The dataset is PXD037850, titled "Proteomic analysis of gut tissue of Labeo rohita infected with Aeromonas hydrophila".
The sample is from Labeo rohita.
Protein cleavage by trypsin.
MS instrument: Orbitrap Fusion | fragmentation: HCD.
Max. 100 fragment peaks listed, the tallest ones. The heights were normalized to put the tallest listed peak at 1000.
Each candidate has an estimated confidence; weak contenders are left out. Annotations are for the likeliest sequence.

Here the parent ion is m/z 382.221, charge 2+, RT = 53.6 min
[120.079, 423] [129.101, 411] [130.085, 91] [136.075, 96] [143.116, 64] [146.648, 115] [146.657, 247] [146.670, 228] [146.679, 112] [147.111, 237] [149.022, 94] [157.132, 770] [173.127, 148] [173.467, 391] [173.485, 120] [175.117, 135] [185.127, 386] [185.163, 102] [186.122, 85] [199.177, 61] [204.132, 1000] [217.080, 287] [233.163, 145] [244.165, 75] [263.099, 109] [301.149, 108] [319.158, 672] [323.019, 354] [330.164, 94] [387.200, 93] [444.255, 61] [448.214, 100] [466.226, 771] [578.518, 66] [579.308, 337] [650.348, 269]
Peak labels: [(147.11, "y(1)"), (204.13, "y(2)"), (319.16, "y(3)"), (466.23, "y(4)"), (579.31, "y(5)"), (650.35, "y(6)"), (185.13, "b(2)"), (129.10, "y(1)-H2O"), (130.09, "y(1)-NH3"), (186.12, "y(2)-H2O"), (301.15, "y(3)-H2O"), (448.21, "y(4)-H2O"), (157.13, "a(2)"), (263.10, "int(FD)"), (120.08, "imm F")]
Rank 1: LAIFDGK
ID confidence: firm, 99%
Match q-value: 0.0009
Neutral mass: 762.427 Da